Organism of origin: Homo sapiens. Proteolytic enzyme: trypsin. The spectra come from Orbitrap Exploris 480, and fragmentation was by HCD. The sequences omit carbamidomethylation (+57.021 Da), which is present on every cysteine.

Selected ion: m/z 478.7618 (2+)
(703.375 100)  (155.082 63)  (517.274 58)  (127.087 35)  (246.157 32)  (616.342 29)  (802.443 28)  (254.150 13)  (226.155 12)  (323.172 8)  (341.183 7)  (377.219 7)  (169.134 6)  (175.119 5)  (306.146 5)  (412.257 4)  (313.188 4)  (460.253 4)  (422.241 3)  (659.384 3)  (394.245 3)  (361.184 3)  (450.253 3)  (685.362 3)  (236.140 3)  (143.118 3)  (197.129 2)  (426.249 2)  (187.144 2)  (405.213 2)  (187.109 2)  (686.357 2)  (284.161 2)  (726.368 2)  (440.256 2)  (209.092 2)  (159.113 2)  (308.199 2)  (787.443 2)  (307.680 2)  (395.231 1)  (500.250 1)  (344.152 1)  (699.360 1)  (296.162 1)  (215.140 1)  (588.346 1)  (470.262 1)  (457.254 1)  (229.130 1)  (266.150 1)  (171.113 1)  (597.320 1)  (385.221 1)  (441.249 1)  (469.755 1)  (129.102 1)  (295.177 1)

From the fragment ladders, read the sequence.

A neutral mass of 955.509 Da follows from the precursor at m/z 478.7618 with charge 2+.

y ions in order from the C-terminus, measured from water plus a proton (19.018):
y1 175.119: +156.101 = R
y2 246.157: +71.038 = A
y3 361.184: +115.027 = D
y4 460.253: +99.069 = V
y5 517.274: +57.021 = G
y6 616.342: +99.068 = V
y7 703.375: +87.033 = S
y8 802.443: +99.068 = V
Delta (MH+ - last y): 154.07 = a gap that could be G + P

b fragments, read from the N-terminus, starting with one proton (1.007):
b2 155.082: +154.075 = a gap that could be G + P
b3 254.150: +99.068 = V
b4 341.183: +87.033 = S
b5 440.256: +99.073 = V

Combined: [154.075 Da]VSVGVDAR. These steps give only the mass of each gap.

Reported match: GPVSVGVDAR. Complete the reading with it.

GP accounts for the 154.075 gap (calc. 154.074).
Its calculated mass is 955.509 Da, and the precursor gives 955.509.

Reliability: 0.99
Peaks accounted for: 127.087 (a2+), 155.082 (b2+), 159.113 (internal VS-CO), 169.134 (internal PV-CO), 175.119 (y1+), 187.109 (internal VS), 197.129 (internal PV), 226.155 (a3+), 229.130 (y2-NH3+), 236.140 (b3-H2O+), 246.157 (y2+), 254.150 (b3+), 266.150 (internal PVS-H2O), 284.161 (internal PVS), 313.188 (a4+), 323.172 (b4-H2O+), 341.183 (b4+), 361.184 (y3+), 412.257 (a5+), 422.241 (b5-H2O+), 440.256 (b5+), 441.249 (y9-H2O++), 450.253 (y9++), 460.253 (y4+), 469.755 (precursor-H2O++), 500.250 (y5-NH3+), 517.274 (y5+), 616.342 (y6+), 685.362 (y7-H2O+), 703.375 (y7+), 802.443 (y8+)